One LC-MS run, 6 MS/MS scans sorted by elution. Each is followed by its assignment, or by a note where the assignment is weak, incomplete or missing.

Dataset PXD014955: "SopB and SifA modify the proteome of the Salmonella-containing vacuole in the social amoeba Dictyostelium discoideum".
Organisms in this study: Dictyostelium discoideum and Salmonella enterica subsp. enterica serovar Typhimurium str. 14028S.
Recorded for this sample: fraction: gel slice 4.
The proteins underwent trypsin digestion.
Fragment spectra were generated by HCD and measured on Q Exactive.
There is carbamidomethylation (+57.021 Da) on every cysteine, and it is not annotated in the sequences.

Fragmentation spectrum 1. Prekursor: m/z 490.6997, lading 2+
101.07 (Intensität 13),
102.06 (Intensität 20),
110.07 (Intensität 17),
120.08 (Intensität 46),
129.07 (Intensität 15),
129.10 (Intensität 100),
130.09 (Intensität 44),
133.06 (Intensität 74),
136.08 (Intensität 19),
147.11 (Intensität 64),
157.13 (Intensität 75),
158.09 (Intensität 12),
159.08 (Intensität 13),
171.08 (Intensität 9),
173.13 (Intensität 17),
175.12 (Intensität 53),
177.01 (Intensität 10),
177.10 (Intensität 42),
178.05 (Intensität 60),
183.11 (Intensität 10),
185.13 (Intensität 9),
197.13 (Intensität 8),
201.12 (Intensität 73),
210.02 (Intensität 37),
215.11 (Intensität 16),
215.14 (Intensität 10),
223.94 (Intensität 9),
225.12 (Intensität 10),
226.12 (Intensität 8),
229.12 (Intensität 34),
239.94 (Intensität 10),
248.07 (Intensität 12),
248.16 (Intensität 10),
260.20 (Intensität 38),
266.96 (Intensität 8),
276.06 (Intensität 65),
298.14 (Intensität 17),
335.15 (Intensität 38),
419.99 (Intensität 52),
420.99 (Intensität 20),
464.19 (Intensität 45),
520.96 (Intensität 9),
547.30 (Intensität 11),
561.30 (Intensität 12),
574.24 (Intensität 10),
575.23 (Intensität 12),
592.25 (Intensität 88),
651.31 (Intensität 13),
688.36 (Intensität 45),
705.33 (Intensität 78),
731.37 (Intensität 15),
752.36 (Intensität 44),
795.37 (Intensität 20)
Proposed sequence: DCLQECR
Confidence in the match: 90%
Mods: only the fixed ones
Molecular formula: C36H61N13O15S2
Monoisotopic mass: 979.3852 Da
Backbone bonds with an ion: 5 of 6
What each peak is: 101.07 immonium Q; 102.06 immonium E; 158.09 y1-NH3; 175.12 y1; 248.07 a2; 276.06 b2; 335.15 y2; 464.19 y3; 574.24 y4-H2O; 575.23 y4-NH3; 592.25 y4; 705.33 y5

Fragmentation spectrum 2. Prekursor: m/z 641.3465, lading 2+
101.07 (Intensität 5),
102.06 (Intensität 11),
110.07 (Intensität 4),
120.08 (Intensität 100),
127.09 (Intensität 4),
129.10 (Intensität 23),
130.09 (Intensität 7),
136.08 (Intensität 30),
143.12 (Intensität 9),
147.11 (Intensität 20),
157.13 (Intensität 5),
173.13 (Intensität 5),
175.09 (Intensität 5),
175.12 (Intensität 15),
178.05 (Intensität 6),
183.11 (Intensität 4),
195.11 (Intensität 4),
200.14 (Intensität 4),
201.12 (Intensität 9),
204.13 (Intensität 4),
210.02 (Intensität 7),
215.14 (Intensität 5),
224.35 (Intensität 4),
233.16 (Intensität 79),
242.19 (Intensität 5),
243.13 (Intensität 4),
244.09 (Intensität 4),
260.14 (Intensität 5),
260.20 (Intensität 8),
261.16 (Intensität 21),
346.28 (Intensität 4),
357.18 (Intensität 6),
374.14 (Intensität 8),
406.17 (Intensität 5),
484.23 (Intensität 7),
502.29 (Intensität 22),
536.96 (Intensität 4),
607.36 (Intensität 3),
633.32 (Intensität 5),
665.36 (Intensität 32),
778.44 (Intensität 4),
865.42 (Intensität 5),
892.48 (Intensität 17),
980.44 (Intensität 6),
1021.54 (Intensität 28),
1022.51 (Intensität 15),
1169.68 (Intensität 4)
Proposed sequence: FIENIYNQLK
Confidence in the match: 98%
Mods: none
Molecular formula: C60H92N14O17
Monoisotopic mass: 1280.6765 Da
Backbone bonds with an ion: 7 of 9
What each peak is: 101.07 immonium Q; 102.06 immonium E; 120.08 immonium F; 129.10 y1-H2O; 130.09 y1-NH3; 136.08 immonium Y; 147.11 y1; 215.14 IE-CO internal; 233.16 a2; 242.19 y2-H2O; 243.13 IE internal; 244.09 EN internal; 260.20 y2; 261.16 b2; 357.18 IEN internal; 406.17 YNQ internal; 502.29 y4; 665.36 y5; 778.44 y6; 892.48 y7; 1021.54 y8; 1022.51 b8

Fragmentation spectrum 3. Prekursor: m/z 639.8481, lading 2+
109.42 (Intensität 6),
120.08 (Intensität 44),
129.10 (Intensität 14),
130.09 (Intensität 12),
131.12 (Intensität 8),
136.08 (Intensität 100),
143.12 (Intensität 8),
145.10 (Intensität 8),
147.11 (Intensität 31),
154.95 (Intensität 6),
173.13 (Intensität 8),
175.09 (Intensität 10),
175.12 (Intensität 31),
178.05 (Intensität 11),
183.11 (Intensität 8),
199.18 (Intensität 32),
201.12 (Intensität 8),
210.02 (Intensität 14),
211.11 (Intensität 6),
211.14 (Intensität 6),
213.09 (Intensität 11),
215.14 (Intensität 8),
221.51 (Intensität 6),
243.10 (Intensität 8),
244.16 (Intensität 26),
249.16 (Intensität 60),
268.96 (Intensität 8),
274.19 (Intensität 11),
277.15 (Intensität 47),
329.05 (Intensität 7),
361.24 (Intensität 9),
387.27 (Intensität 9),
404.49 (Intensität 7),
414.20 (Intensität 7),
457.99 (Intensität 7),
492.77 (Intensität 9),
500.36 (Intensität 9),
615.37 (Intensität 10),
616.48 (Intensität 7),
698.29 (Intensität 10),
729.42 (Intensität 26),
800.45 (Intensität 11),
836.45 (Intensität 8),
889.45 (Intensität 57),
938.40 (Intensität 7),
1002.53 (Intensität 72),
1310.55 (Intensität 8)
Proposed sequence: YLLCNDILVR
Confidence in the match: 98%
Mods: only the fixed ones
Molecular formula: C57H95N15O16S
Monoisotopic mass: 1277.6802 Da
Backbone bonds with an ion: 7 of 9
What each peak is: 136.08 immonium Y; 175.12 y1; 249.16 a2; 274.19 y2; 277.15 b2; 387.27 y3; 492.77 y8-H2O++; 500.36 y4; 729.42 y6; 889.45 y7; 1002.53 y8

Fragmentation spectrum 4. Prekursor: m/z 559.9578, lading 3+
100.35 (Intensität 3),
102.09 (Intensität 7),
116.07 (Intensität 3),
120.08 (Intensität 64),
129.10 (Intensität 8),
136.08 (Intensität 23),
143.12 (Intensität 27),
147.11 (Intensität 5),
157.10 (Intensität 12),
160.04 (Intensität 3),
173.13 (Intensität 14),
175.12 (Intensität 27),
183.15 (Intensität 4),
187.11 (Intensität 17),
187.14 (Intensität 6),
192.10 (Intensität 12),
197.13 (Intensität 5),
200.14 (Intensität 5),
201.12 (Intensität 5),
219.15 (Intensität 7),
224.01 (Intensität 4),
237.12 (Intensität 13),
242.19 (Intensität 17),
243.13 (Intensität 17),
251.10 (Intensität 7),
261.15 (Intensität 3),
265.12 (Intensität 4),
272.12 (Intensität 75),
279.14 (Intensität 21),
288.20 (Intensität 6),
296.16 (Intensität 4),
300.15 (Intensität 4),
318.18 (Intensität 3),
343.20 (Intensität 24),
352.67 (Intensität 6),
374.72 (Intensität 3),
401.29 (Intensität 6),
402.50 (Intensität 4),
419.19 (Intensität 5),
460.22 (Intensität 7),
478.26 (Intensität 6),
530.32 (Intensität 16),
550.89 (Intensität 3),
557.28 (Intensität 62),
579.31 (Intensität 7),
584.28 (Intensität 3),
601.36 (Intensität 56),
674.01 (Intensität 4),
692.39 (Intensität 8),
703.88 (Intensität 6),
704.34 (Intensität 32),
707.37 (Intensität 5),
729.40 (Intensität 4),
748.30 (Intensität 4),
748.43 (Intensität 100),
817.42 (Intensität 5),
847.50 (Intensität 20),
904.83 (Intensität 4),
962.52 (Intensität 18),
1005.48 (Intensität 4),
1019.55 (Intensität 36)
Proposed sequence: YTPPTLSTIFPNNGR
Confidence in the match: 90%
Mods: none
Molecular formula: C76H116N20O23
Monoisotopic mass: 1676.8522 Da
Backbone bonds with an ion: 6 of 14
What each peak is: 120.08 immonium F; 136.08 immonium Y; 175.12 y1; 237.12 a2; 265.12 b2; 279.14 y5++; 352.67 y6++; 460.22 y4; 557.28 y5; 704.34 y6; 707.37 y13++; 817.42 y7
Likely interfering peptide: VGDVFAEIIR/2 at m/z 559.81, with 157.10 b2; 272.12 b3; 288.20 y2; 401.29 y3; 530.32 y4; 601.36 y5; 748.43 y6; 847.50 y7; 962.52 y8; 1019.55 y9

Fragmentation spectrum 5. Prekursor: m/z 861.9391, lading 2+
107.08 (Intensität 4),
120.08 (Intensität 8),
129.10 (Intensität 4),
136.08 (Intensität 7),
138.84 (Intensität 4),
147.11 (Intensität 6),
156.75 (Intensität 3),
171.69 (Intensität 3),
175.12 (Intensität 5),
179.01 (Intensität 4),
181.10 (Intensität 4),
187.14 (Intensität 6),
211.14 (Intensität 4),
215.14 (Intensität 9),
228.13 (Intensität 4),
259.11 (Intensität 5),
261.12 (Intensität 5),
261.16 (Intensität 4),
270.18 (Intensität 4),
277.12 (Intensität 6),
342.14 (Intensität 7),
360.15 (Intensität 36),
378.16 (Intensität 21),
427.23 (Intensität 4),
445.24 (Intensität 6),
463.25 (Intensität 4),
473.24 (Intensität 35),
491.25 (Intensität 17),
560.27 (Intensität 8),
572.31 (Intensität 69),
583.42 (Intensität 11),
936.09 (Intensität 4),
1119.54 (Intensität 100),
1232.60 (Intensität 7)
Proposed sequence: EFTIIPSTFDPSVNR
Confidence in the match: 90%
Mods: none
Molecular formula: C78H119N19O25
Monoisotopic mass: 1721.8625 Da
Backbone bonds with an ion: 6 of 14
What each peak is: 120.08 immonium F; 175.12 y1; 187.14 TI-CO internal; 211.14 IP internal; 215.14 TI internal; 259.11 b2-H2O; 277.12 b2; 360.15 b3-H2O; 378.16 b3; 463.25 a4; 473.24 b4-H2O; 491.25 b4; 560.27 y10++; 572.31 y5; 1119.54 y10

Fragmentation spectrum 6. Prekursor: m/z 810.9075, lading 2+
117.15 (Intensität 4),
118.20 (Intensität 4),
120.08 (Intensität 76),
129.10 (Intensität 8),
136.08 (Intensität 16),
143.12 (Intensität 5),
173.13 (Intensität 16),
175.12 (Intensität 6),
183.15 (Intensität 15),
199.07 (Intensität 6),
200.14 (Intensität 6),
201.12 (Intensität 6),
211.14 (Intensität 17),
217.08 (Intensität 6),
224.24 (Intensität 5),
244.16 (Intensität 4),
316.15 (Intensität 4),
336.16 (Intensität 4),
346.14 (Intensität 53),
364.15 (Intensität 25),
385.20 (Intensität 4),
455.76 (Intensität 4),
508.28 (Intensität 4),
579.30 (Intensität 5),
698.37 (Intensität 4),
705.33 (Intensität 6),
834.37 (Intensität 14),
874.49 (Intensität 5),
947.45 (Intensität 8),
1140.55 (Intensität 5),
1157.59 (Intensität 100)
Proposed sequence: no confident match